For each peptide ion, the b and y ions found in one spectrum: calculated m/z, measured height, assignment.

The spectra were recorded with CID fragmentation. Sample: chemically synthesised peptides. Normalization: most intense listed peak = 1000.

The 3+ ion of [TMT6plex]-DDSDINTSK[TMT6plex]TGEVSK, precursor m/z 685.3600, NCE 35
231.6316 10 = y(4)++, 234.1448 80 = y(2), 260.1423 20 = y(5)++, 333.2133 80 = y(3), 345.1971 60 = b(1)
460.2241 210 = b(2), 462.2558 160 = y(4), 489.2951 100 = y(7)++, 519.2773 60 = y(5), 532.8111 110 = y(8)++
547.2561 50 = b(3), 583.3349 140 = y(9)++, 620.3250 140 = y(6), 640.3564 130 = y(10)++, 662.2831 850 = b(4)
696.8984 480 = y(11)++, 717.8774 300 = b(9)++, 754.4119 70 = y(12)++, 768.4013 140 = b(10)++, 775.3671 340 = b(5)
796.9120 130 = b(11)++, 797.9279 230 = y(13)++, 855.4414 70 = y(14)++, 861.4333 1000 = b(12)++, 889.4100 390 = b(6)
910.9675 470 = b(13)++, 954.4836 210 = b(14)++, 977.5829 80 = y(7), 990.4578 170 = b(7), 1064.6149 60 = y(8)
1077.4897 170 = b(8), 1165.6626 20 = y(9), 1279.7056 10 = y(10)

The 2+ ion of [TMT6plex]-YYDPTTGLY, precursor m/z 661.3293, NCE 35
295.1652 50 = y(2), 352.1867 50 = y(3), 453.2344 100 = y(4), 556.2969 150 = b(2), 651.3348 150 = y(6)
671.3238 100 = b(3), 869.4243 200 = b(5), 970.4719 200 = b(6), 1027.4934 1000 = b(7), 1140.5775 100 = b(8)

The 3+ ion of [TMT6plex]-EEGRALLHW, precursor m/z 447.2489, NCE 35
205.0972 110 = y(1), 342.1561 40 = y(2), 351.1926 30 = b(4)++, 359.2128 30 = b(1), 386.7112 20 = b(5)++
426.7456 460 = y(7)++, 488.2554 230 = b(2), 491.2669 30 = y(8)++, 499.7953 720 = b(7)++, 545.2769 10 = b(3)
568.3242 1000 = y(4), 639.3613 10 = y(5), 998.5832 20 = b(7)

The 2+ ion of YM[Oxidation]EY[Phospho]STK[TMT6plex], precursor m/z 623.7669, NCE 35
311.1060 490 = b(2), 376.2757 810 = y(1), 404.1962 90 = y(4)++, 440.1486 310 = b(3), 468.7175 200 = y(5)++
477.3234 650 = y(2), 542.2352 640 = y(6)++, 564.3555 1000 = y(3), 683.1783 490 = b(4), 770.2103 90 = b(5)
807.3851 770 = y(4), 871.2579 130 = b(6), 936.4277 820 = y(5)

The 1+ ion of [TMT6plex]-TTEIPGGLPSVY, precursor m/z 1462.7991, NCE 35
432.2656 20 = b(2), 465.2344 40 = y(4), 561.3082 400 = b(3), 674.3922 740 = b(4), 771.4450 40 = b(5)
789.4141 330 = y(8), 828.4664 60 = b(6), 885.4879 320 = b(7), 902.4982 40 = y(9), 998.5720 1000 = b(8)
1095.6248 20 = b(9), 1182.6567 110 = b(10), 1281.7252 440 = b(11)

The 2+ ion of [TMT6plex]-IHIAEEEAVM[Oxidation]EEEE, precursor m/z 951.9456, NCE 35
277.1030 34 = y(2), 343.2543 103 = b(1), 406.1456 241 = y(3), 480.3132 207 = b(2), 526.2847 172 = b(7)++
535.1882 241 = y(4), 561.8033 759 = b(8)++, 593.3973 241 = b(3), 611.3375 379 = b(9)++, 664.4344 310 = b(4)
682.2236 310 = y(5), 684.8552 689 = b(10)++, 749.3765 759 = b(11)++, 781.2921 138 = y(6), 793.4769 345 = b(5)
852.3292 69 = y(7), 922.5195 379 = b(6), 981.3717 34 = y(8), 1051.5621 414 = b(7), 1110.4143 34 = y(9)
1122.5992 552 = b(8), 1221.6677 1000 = b(9), 1310.4940 34 = y(11), 1368.7031 103 = b(10)

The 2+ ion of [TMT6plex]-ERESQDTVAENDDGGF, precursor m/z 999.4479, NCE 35
510.1831 10 = y(5), 515.3139 20 = b(2), 587.7987 50 = b(8)++, 623.3173 40 = b(9)++, 624.2260 30 = y(6)
644.3565 30 = b(3), 687.8386 120 = b(10)++, 744.8600 60 = b(11)++, 753.2686 30 = y(7), 802.3735 440 = b(12)++
820.3452 10 = y(15)++, 824.3057 70 = y(8), 859.8870 1000 = b(13)++, 888.3977 50 = b(14)++, 916.9084 140 = b(15)++
923.3741 20 = y(9), 974.4741 300 = b(6), 1024.4218 30 = y(10), 1075.5217 30 = b(7), 1139.4487 10 = y(11)
1174.5901 100 = b(8), 1245.6273 80 = b(9), 1374.6698 70 = b(10)

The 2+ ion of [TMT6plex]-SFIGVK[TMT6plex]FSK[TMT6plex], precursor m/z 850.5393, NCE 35
317.2022 170 = b(1), 376.2757 250 = y(1), 463.3078 220 = y(2), 464.2707 390 = b(2), 484.3207 90 = y(4)++
533.8549 60 = y(5)++, 545.8549 150 = b(6)++, 562.3656 290 = y(6)++, 577.3547 410 = b(3), 610.3762 310 = y(3)
618.9077 100 = y(7)++, 619.3891 140 = b(7)++, 634.3762 290 = b(4), 662.9051 150 = b(8)++, 692.4418 320 = y(8)++
733.4446 220 = b(5), 967.6341 520 = y(4), 1066.7025 140 = y(5), 1090.7025 230 = b(6), 1123.7240 1000 = y(6)
1236.8080 380 = y(7), 1237.7709 260 = b(7), 1324.8030 120 = b(8), 1383.8765 160 = y(8)

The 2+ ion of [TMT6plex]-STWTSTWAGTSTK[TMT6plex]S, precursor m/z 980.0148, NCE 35
317.2022 27 = b(1), 418.2499 27 = b(2), 463.3078 55 = y(2), 564.3555 68 = y(3), 584.3140 14 = y(9)++
604.3292 164 = b(3), 651.3875 96 = y(4), 705.3769 137 = b(4), 752.4351 96 = y(5), 771.3935 41 = y(12)++
792.4089 82 = b(5), 809.4566 315 = y(6), 821.9174 41 = y(13)++, 880.4937 384 = y(7), 893.4566 151 = b(6)
927.4935 1000 = b(13)++, 1066.5730 164 = y(8), 1079.5359 96 = b(7), 1150.5730 192 = b(8), 1167.6207 82 = y(9)
1207.5945 55 = b(9), 1254.6527 151 = y(10), 1308.6422 55 = b(10), 1355.7004 123 = y(11), 1395.6742 27 = b(11)
1496.7219 14 = b(12), 1541.7798 55 = y(12), 1642.8274 41 = y(13)

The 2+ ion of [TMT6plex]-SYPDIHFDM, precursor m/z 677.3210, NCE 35
317.2022 10 = b(1), 412.1537 30 = y(3), 471.7478 900 = b(6)++, 480.2656 60 = b(2), 545.2820 480 = b(7)++
549.2126 160 = y(4), 577.3184 10 = b(3), 602.7955 660 = b(8)++, 662.2966 470 = y(5), 692.3453 1000 = b(4)
777.3236 20 = y(6), 805.4293 560 = b(5), 874.3763 30 = y(7), 942.4882 140 = b(6)

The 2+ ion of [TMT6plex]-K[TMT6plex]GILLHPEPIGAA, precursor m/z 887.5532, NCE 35
428.2504 260 = y(5), 557.2930 30 = y(6), 560.8840 340 = b(6)++, 587.4281 70 = b(1), 609.4103 40 = b(7)++
644.4496 30 = b(2), 654.3457 300 = y(7), 673.9316 810 = b(8)++, 722.4580 80 = b(9)++, 757.5336 100 = b(3)
779.0001 250 = b(10)++, 791.4046 90 = y(8), 807.5108 260 = b(11)++, 843.0294 400 = b(12)++, 870.6177 180 = b(4)
904.4887 20 = y(9), 983.7018 420 = b(5), 1017.5728 30 = y(10), 1120.7606 1000 = b(6), 1187.6783 30 = y(12)
1346.8561 230 = b(8)